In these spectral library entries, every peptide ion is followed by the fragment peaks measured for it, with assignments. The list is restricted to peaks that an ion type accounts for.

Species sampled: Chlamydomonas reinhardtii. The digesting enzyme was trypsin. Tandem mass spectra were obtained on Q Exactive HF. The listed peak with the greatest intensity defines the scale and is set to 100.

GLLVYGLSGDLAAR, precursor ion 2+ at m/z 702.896
  (136.076,3%) (Y immonium)
  (171.113,2%) (b2)
  (175.119,3%) (y1)
  (185.166,1%) (internal-LV-CO)
  (201.125,1%) (internal-LS)
  (213.161,1%) (internal-LV)
  (284.197,9%) (b3)
  (430.277,4%) (y4)
  (527.296,5%) (y5-H2O)
  (689.355,11%) (y7)
  (859.465,43%) (y9)
  (1022.530,100%) (y10)
  (1121.585,15%) (y11)
Confidence: firm